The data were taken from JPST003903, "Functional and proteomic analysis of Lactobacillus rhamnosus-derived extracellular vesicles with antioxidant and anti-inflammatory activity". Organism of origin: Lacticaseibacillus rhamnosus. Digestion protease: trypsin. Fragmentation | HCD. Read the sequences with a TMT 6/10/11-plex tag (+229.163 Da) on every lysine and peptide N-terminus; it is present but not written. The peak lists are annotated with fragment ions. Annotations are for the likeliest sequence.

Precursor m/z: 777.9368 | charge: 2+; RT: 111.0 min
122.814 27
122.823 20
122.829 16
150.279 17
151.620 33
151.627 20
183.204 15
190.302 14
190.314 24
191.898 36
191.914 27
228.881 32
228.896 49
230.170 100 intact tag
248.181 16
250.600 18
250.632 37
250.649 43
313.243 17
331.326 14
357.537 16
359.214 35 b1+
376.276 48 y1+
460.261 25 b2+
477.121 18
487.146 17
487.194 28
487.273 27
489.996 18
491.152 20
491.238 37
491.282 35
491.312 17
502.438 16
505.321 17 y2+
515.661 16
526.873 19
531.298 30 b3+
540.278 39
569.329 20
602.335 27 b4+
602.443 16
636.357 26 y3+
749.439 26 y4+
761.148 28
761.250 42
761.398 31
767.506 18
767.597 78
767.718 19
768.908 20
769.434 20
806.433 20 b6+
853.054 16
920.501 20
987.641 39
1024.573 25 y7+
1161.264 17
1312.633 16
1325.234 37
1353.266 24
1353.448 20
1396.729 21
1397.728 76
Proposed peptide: Q[Deamidated]TAAGFLMEK - 99%
Mods: deamidation on Q1 | Bond coverage: 8 of 9 | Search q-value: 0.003 | From protein: Phosphoglycerate kinase (pgk, A0A0E3D3P6) | Stretches of unproven order: G5-F6